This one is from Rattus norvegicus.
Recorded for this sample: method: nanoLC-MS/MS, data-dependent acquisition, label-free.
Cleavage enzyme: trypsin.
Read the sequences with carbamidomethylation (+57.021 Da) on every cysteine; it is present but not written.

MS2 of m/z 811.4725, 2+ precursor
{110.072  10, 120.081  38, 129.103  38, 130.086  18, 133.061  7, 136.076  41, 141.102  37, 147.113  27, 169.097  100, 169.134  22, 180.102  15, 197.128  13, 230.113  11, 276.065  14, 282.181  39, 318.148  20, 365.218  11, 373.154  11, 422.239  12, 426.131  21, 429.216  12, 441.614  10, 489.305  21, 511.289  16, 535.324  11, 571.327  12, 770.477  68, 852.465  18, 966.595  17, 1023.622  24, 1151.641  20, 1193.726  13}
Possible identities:
* PAIM(ox)GIGPVPAITGALK | 99%
PTMs: oxidation on M4; Formula: C74H128N18O20S; Calculated monoisotopic mass: 1620.9273 Da; Matched intensity: 73%; Cleavages seen: 8 of 16; Protein: 3-ketoacyl-CoA thiolase, mitochondrial (Acaa2, P13437); Observed mass: 1620.930 Da; Order taken from the database: P1-A2, G5-I6, P8-V9, P10-I12, T13-L16
Annotated peaks:
ion	m/z
y1-H2O	129.103
y1-NH3	130.086
a2	141.102
y1	147.113
b2	169.097
internal PV-CO	169.134
internal PV	197.128
internal TGA	230.113
b3	282.181
internal IM(ox)G	318.148
b4-CH4SO	365.218
b5-CH4SO	422.239
b4	429.216
y5	489.305
internal PAITGA	511.289
b6-CH4SO	535.324
y8	770.477
b9	852.465
y10	966.595
y11	1023.622
y13	1193.726